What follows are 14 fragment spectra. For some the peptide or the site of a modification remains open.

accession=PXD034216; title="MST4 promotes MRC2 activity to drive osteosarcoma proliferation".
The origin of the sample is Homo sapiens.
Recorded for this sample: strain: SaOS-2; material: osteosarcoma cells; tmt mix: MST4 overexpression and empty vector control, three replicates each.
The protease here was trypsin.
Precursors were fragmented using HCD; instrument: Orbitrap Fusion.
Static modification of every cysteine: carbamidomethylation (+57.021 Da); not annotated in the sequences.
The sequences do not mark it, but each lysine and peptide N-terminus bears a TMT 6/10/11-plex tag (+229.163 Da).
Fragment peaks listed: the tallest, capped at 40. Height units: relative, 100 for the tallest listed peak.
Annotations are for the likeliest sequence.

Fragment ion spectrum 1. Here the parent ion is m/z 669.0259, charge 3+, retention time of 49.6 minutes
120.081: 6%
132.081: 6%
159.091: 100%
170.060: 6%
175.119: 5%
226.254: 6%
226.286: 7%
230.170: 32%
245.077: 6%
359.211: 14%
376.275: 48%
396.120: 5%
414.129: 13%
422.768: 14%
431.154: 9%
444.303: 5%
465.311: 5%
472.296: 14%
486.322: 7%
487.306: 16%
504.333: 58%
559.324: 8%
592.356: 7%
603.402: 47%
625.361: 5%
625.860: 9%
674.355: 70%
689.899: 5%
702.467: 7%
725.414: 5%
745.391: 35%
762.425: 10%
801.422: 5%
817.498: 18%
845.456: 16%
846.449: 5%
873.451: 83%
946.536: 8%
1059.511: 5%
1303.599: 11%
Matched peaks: 376.28 -> y1; 504.33 -> y2; 603.40 -> y3; 702.47 -> y4; 817.50 -> y5; 946.54 -> y6; 359.21 -> b1; 472.30 -> b2; 559.32 -> b3; 674.36 -> b4; 745.39 -> b5; 873.45 -> b6; 1303.60 -> b9; 486.32 -> y2-H2O; 487.31 -> y2-NH3; 444.30 -> a2; 845.46 -> a6; 245.08 -> internal ED; 431.15 -> internal WED; 159.09 -> imm(W); 230.17 -> intact tag
Likeliest peptide: EISDAQWEDVVQK, probability 99%
Matched intensity: 82%
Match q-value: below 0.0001

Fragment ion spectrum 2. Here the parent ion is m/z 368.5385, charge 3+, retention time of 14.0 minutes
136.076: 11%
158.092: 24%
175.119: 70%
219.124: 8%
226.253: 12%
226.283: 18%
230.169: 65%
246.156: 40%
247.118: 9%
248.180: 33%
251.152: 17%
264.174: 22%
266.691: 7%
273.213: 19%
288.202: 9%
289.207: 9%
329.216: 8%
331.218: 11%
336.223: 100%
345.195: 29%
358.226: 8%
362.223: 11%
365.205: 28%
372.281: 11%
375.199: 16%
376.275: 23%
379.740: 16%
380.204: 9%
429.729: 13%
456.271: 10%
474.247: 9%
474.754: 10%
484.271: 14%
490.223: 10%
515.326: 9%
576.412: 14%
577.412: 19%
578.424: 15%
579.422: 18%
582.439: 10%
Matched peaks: 175.12 -> y1; 246.16 -> y2; 375.20 -> y3; 490.22 -> y4; 380.20 -> y6(2+); 345.20 -> b1; 251.15 -> b2(2+); 365.21 -> b4(2+); 429.73 -> b5(2+); 158.09 -> y1-NH3; 484.27 -> b2-NH3; 230.17 -> intact tag
Likeliest peptide: DRIDEAR, probability 99%
Matched intensity: 42%
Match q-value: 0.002

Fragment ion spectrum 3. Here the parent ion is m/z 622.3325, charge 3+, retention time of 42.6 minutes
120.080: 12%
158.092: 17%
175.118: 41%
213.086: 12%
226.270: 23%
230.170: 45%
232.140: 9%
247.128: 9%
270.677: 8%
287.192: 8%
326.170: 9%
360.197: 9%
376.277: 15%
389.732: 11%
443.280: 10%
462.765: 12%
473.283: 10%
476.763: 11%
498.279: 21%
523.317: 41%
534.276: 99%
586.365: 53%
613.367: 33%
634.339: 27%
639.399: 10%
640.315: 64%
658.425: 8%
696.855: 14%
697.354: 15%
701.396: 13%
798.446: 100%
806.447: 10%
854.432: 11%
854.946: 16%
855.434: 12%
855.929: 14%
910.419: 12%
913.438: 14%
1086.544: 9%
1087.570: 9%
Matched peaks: 175.12 -> y1; 232.14 -> y2; 360.20 -> y3; 473.28 -> y4; 586.37 -> y5; 701.40 -> y6; 798.45 -> y7; 287.19 -> b1; 270.68 -> b3(2+); 476.76 -> b6(2+); 534.28 -> b7(2+); 640.32 -> b9(2+); 696.86 -> b10(2+); 158.09 -> y1-NH3; 523.32 -> b3-NH3; 806.45 -> b5-NH3; 213.09 -> internal DP; 326.17 -> internal PDL; 230.17 -> intact tag; 697.35 -> b10(2+)+i
Likeliest peptide: GPRPWEDPDLLQGR, probability 99%
Matched intensity: 67%
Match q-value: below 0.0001

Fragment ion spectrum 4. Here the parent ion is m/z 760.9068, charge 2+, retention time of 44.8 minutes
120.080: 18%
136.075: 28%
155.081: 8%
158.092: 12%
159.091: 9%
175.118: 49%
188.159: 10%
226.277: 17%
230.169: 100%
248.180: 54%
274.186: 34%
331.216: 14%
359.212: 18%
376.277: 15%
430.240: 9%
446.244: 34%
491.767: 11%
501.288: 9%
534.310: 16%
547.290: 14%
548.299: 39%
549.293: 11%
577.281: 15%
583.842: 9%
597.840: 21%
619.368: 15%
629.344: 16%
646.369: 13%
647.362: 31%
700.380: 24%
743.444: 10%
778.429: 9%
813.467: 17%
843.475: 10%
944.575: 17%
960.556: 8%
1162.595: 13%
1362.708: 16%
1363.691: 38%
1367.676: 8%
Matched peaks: 175.12 -> y1; 1162.60 -> y11; 359.21 -> b1; 501.29 -> b3; 629.34 -> b4; 700.38 -> b5; 813.47 -> b6; 158.09 -> y1-NH3; 331.22 -> a1; 120.08 -> imm(F); 230.17 -> intact tag
Likeliest peptide: EAAQAIFPSMAR, probability 99%
Matched intensity: 35%
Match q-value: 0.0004

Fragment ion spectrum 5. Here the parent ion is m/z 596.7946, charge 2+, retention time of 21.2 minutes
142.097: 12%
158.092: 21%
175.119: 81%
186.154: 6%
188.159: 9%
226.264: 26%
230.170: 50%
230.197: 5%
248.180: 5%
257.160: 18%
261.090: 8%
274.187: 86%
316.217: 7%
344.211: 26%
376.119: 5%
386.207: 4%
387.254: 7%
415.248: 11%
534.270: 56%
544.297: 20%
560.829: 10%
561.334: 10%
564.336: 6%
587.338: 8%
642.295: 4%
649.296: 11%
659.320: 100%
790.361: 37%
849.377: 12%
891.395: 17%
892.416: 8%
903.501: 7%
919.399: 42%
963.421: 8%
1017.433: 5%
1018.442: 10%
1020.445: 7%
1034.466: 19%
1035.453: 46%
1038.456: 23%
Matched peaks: 175.12 -> y1; 274.19 -> y2; 534.27 -> y4; 649.30 -> y5; 849.38 -> y7; 344.21 -> b1; 415.25 -> b2; 544.30 -> b3; 659.32 -> b4; 790.36 -> b5; 919.40 -> b6; 158.09 -> y1-NH3; 257.16 -> y2-NH3; 386.21 -> y3-NH3; 642.30 -> b4-NH3; 316.22 -> a1; 387.25 -> a2; 261.09 -> internal ME; 376.12 -> internal EDM; 230.17 -> intact tag
Likeliest peptide: NAEDMEVR, probability 99%
Matched intensity: 71%
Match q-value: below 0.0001

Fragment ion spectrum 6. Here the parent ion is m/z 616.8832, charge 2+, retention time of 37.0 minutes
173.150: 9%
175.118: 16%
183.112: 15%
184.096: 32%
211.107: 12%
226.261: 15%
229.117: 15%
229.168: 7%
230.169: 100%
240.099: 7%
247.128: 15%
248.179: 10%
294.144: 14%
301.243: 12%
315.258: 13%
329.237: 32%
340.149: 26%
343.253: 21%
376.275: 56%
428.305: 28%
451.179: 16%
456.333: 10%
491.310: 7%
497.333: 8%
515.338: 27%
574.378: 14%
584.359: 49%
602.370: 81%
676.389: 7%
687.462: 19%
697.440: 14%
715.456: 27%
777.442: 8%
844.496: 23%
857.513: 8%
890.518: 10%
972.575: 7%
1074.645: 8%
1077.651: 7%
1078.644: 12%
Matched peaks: 376.28 -> y1; 491.31 -> y2; 676.39 -> y5; 777.44 -> y6; 890.52 -> y7; 343.25 -> b1; 456.33 -> b2; 315.26 -> a1; 230.17 -> intact tag
Likeliest peptide: ILTGGADK, probability 99%
Matched intensity: 28%
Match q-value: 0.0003

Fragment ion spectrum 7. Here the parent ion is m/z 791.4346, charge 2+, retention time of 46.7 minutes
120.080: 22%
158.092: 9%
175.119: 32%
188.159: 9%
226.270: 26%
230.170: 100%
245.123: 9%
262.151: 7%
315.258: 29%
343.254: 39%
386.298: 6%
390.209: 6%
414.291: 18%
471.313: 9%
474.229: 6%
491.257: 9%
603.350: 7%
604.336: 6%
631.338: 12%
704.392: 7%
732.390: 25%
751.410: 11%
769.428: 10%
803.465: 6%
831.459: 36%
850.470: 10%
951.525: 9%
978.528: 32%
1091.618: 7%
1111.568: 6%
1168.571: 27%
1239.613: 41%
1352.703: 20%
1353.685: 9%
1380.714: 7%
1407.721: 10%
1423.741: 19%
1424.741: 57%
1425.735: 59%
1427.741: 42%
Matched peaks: 175.12 -> y1; 262.15 -> y2; 390.21 -> y4; 491.26 -> y5; 604.34 -> y6; 751.41 -> y7; 850.47 -> y8; 951.53 -> y9; 1168.57 -> y11; 1239.61 -> y12; 343.25 -> b1; 414.29 -> b2; 471.31 -> b3; 631.34 -> b4; 732.39 -> b5; 831.46 -> b6; 978.53 -> b7; 1091.62 -> b8; 158.09 -> y1-NH3; 245.12 -> y2-NH3; 474.23 -> y5-NH3; 315.26 -> a1; 386.30 -> a2; 603.35 -> a4; 704.39 -> a5; 803.47 -> a6; 120.08 -> imm(F); 230.17 -> intact tag
Likeliest peptide: LAGCTVFITGASR, probability 99%
Matched intensity: 66%
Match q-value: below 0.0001

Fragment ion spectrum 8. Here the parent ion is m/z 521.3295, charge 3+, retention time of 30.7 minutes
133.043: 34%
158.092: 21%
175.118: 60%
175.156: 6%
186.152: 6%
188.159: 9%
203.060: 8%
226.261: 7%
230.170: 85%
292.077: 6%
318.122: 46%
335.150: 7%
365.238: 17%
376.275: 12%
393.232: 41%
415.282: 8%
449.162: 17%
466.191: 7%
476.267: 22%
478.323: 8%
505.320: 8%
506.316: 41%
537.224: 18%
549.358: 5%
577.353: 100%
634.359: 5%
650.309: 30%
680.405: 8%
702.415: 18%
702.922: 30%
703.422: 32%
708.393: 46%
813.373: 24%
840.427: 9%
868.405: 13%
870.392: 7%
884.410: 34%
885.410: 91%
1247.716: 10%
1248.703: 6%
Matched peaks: 376.28 -> y1; 505.32 -> y2; 634.36 -> y3; 415.28 -> b3(2+); 230.17 -> intact tag
Likeliest peptide: IKEVEEK, probability 45% or LKEVEEK, probability 45%

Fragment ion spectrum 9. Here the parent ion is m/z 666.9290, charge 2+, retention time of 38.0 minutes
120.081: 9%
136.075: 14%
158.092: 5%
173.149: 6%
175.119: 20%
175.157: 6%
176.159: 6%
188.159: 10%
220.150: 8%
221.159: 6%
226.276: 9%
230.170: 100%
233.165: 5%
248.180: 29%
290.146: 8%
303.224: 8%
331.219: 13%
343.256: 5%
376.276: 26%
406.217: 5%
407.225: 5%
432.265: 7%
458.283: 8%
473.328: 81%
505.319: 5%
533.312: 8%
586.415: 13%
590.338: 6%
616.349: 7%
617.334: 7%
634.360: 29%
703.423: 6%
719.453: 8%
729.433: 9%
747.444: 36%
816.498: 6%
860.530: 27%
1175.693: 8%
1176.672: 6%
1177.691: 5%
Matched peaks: 376.28 -> y1; 473.33 -> y2; 586.42 -> y3; 331.22 -> b1; 432.27 -> b2; 533.31 -> b3; 634.36 -> b4; 747.44 -> b5; 860.53 -> b6; 616.35 -> b4-H2O; 729.43 -> b5-H2O; 303.22 -> a1; 505.32 -> a3; 719.45 -> a5; 230.17 -> intact tag
Likeliest peptide: TTTTIIPK, probability 99%
Matched intensity: 65%
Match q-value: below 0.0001

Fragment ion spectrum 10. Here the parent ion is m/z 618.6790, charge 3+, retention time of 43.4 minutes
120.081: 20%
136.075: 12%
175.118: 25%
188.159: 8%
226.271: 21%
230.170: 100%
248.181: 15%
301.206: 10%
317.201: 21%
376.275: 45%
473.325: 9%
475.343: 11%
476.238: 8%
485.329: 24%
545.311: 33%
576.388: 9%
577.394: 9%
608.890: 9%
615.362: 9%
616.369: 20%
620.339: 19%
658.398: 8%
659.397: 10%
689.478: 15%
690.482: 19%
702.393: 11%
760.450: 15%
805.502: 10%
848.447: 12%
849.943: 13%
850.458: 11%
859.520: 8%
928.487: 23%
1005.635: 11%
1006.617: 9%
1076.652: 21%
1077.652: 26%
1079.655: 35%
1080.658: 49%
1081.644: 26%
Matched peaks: 175.12 -> y1; 615.36 -> y5; 702.39 -> y6; 928.49 -> y8; 301.21 -> b1; 485.33 -> b3; 616.37 -> b4; 620.34 -> b10(2+); 120.08 -> imm(F); 230.17 -> intact tag
Likeliest peptide: ALAMPGRPESPPVFR, probability 99%
Matched intensity: 34%
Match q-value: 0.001

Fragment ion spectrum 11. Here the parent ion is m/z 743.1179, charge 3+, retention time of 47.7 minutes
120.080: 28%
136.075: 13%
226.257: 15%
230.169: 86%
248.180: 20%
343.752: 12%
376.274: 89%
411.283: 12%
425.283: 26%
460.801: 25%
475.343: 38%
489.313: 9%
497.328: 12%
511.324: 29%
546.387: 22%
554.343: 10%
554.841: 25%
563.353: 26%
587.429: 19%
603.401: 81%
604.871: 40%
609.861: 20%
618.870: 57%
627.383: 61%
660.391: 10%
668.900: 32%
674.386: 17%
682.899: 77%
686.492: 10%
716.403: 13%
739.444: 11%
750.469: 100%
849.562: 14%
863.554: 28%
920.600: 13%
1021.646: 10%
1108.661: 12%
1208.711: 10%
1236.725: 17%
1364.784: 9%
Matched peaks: 376.27 -> y1; 475.34 -> y2; 546.39 -> y3; 603.40 -> y4; 750.47 -> y5; 863.55 -> y6; 587.43 -> b1; 686.49 -> b2; 343.75 -> b2(2+); 849.56 -> b3; 425.28 -> b3(2+); 920.60 -> b4; 460.80 -> b4(2+); 1021.65 -> b5; 511.32 -> b5(2+); 554.84 -> b6(2+); 1236.73 -> b7; 618.87 -> b7(2+); 1364.78 -> b8; 682.90 -> b8(2+); 739.44 -> b9(2+); 609.86 -> b7-H2O(2+); 674.39 -> b8-NH3(2+); 120.08 -> imm(F); 136.08 -> imm(Y); 230.17 -> intact tag
Likeliest peptide: KVYATSQQIFGAVK, probability 99%
Matched intensity: 76%
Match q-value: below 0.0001

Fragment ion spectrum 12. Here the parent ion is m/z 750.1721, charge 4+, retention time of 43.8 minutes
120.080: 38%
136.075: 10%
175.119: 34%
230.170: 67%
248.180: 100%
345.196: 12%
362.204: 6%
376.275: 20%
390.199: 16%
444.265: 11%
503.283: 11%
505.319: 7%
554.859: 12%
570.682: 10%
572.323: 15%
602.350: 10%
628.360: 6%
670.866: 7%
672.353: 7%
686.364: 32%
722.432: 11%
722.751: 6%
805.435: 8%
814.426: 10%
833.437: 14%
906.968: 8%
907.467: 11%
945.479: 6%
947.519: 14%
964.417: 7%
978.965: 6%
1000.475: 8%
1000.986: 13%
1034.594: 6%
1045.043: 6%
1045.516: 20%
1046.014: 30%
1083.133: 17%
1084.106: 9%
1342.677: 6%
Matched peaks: 376.28 -> y1; 505.32 -> y2; 554.86 -> y5(2+); 570.68 -> y8(3+); 1034.59 -> y12(2+); 1083.13 -> y13(2+); 345.20 -> b1; 444.27 -> b2; 572.32 -> b3; 686.36 -> b4; 833.44 -> b5; 945.48 -> b13(2+); 805.44 -> a5; 120.08 -> imm(F); 230.17 -> intact tag
Likeliest peptide: DVQNFPAATDEKDKFVEK, probability 99%
Matched intensity: 42%
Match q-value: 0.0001

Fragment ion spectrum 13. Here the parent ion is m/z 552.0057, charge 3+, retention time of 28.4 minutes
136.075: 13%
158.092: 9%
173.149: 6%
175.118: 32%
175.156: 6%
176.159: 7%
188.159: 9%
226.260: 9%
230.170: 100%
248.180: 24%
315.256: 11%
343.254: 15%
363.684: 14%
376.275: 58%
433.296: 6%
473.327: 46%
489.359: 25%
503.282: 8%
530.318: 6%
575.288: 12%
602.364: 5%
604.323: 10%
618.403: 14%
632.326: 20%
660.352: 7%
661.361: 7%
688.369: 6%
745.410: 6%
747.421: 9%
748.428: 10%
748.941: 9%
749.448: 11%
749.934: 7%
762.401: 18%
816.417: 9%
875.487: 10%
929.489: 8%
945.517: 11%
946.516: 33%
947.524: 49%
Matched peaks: 175.12 -> y1; 363.68 -> b4(2+); 158.09 -> y1-NH3; 230.17 -> intact tag
Likeliest peptide: ETHEIVALKR, probability 60%

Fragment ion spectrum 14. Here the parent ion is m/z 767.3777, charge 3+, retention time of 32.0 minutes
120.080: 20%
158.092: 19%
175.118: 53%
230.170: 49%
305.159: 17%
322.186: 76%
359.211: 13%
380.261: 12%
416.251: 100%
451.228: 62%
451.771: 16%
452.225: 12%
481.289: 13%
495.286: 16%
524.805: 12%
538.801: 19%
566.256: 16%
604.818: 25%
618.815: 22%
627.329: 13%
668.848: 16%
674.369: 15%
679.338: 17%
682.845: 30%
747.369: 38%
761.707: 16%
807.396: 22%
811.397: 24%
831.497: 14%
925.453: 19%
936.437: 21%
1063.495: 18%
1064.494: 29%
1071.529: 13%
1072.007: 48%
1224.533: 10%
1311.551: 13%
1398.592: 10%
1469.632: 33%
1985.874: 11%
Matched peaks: 175.12 -> y1; 322.19 -> y2; 451.23 -> y3; 566.26 -> y4; 679.34 -> y5; 807.40 -> y6; 936.44 -> y7; 1064.49 -> y8; 1224.53 -> y9; 1311.55 -> y10; 1398.59 -> y11; 1469.63 -> y12; 359.21 -> b1; 831.50 -> b3; 416.25 -> b3(2+); 451.77 -> b4(2+); 495.29 -> b5(2+); 538.80 -> b6(2+); 618.82 -> b7(2+); 682.85 -> b8(2+); 747.37 -> b9(2+); 811.40 -> b10(2+); 925.45 -> b12(2+); 1063.50 -> b14(2+); 158.09 -> y1-NH3; 305.16 -> y2-NH3; 761.71 -> prec-NH3(3+); 120.08 -> imm(F); 230.17 -> intact tag
Likeliest peptide: EKDASSCQEQLDEFR, probability 99%
Matched intensity: 81%
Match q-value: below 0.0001